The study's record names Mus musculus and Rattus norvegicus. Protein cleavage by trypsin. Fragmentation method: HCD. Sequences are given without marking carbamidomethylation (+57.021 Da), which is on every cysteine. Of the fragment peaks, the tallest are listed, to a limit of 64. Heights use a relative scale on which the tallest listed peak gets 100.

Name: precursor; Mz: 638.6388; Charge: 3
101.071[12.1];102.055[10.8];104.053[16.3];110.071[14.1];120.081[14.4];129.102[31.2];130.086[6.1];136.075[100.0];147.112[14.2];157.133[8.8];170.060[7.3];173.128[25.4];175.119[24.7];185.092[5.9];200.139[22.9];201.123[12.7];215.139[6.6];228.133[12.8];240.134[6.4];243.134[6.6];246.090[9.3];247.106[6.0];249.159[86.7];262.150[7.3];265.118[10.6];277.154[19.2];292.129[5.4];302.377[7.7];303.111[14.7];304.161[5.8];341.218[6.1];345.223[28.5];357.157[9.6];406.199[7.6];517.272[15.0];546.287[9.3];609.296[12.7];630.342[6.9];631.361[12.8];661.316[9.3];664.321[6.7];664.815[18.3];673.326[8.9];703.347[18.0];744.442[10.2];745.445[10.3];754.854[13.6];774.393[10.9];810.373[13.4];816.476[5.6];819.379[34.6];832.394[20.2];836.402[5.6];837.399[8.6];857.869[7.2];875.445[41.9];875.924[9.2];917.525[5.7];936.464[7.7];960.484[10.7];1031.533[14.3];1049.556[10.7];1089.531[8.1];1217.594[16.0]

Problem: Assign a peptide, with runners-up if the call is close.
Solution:
1) YIEYQGAEKEWGDGIR, 0.99

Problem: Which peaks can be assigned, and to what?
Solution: 101.07 imm(Q); 102.06 imm(E); 136.08 imm(Y); 175.12 y_1; 215.14 int(IE-CO); 243.13 int(IE); 249.16 a_2; 277.15 b_2; 292.13 int(YQ); 345.22 y_3; 406.20 b_3; 517.27 y_5; 609.30 y_11^2; 664.32 y_12-H2O^2; 664.82 y_12-NH3^2; 673.33 y_12^2; 703.35 y_6; 754.85 y_13^2; 810.37 y_14-H2O^2; 819.38 y_14^2; 832.39 y_7; 875.92 y_15^2; 960.48 y_8; 1089.53 y_9; 1217.59 y_11
Likely interfering peptide: MNGVTLDLEER, charge 2, m/z 638.81; its peaks: 246.09 b_2; 303.11 b_3; 304.16 y_2; 546.29 y_4; 661.32 y_5; 774.39 y_6; 875.45 y_7; 1031.53 y_9